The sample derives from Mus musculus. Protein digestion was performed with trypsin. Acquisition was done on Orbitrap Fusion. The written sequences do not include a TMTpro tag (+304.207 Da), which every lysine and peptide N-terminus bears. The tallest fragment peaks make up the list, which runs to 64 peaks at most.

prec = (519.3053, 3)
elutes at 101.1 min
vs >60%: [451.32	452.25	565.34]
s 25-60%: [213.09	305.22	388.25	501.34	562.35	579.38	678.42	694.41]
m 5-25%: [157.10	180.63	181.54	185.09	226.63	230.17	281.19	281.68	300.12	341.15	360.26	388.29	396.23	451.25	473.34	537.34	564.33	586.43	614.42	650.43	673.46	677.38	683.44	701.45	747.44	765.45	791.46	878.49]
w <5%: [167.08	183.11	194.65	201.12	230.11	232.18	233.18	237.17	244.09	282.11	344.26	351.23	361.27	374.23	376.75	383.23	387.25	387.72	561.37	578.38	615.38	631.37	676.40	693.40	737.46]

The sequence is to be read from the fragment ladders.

Precursor m/z = 519.3053, charge = 3+, neutral mass = 1554.894 Da.

Here is the y series, read from the C-terminus and starting from water plus a proton (19.018):
y1 451.32: +432.30 = K(+304.21)
y2 579.38: +128.06 = Q
y3 694.41: +115.03 = D
y4 791.46: +97.05 = P
y5 878.49: +87.03 = S
What is left from the last y ion to MH+: 677.41 = a stretch that the mass alone does not identify

b ladder, read from the N-terminal end, beginning with a proton (1.007):
b1 452.25: +451.24 = M(+15.99) with the terminal +304.21
b2 565.34: +113.09 = L/I
b3 678.42: +113.08 = L/I
b4 765.45: +87.03 = S

Assigned peptide M(ox)LLSPDQK, theoretical mass 1554.894 Da. Caveat: nothing in these steps tells L from I.

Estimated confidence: 99%
Fragment matches: 157.10 (int. SP-CO), 167.08 (int. SP-H2O), 183.11 (int. LS-H2O), 185.09 (int. SP), 201.12 (int. LS), 213.09 (int. PD), 244.09 (int. DQ), 281.68 (y2-NH3++), 282.11 (int. SPD-H2O), 300.12 (int. SPD), 305.22 (whole tag), 341.15 (int. PDQ), 387.72 (y4-NH3++), 396.23 (y4++), 451.32 (y1), 452.25 (b1), 501.34 (b2-CH4SO), 537.34 (a2), 561.37 (y2-H2O), 562.35 (y2-NH3), 565.34 (b2), 579.38 (y2), 614.42 (b3-CH4SO), 650.43 (a3), 676.40 (y3-H2O), 677.38 (y3-NH3), 678.42 (b3), 694.41 (y3), 701.45 (b4-CH4SO), 737.46 (a4), 747.44 (b4-H2O), 765.45 (b4), 791.46 (y4), 878.49 (y5)